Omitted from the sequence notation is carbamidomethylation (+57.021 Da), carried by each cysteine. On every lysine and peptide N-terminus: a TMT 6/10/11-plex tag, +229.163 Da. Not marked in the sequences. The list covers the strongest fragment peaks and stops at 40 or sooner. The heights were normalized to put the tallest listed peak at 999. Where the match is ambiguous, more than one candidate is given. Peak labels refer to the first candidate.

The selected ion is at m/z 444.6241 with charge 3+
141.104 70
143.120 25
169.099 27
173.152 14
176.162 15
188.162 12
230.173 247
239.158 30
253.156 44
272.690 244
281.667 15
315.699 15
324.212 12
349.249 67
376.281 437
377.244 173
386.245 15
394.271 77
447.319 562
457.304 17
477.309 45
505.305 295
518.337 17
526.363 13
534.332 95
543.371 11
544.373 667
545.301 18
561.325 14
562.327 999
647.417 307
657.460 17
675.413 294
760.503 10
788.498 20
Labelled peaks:
mz,ion
376.28,y1
447.32,y2
544.37,y3
272.69,y3++
657.46,y4
377.24,b1
505.31,b2
562.33,b3
675.41,b4
788.50,b5
526.36,y3-H2O
545.30,b3-NH3
349.25,a1
477.31,a2
534.33,a3
647.42,a4
760.50,a5
141.10,internal-PA-CO
169.10,internal-PA
230.17,intact tag
Assignment: FQGIIPAK
Estimated confidence: 0.99
Lower-ranked matches: none
Modified residues: only the fixed ones
Calculated mass: 1330.8379 Da
Matched intensity: 93%
Bond coverage: 7 of 7
Source protein: Beta sliding clamp (Dhaf_0002, B8FXW7)
Protein positions: 190-197
Protein's organism: Desulfitobacterium hafniense
Measured neutral mass: 1330.850 Da

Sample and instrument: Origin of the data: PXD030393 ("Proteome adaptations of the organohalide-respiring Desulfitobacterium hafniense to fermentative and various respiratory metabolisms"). Species: Desulfitobacterium hafniense DCB-2. Conditions of this sample: strain: DCB-2; material: cells; extract: OFF-Gel peptide fraction; fraction: 12. The proteins underwent trypsin digestion. The measurements used Orbitrap Fusion Lumos as the mass spectrometer and HCD for fragmentation.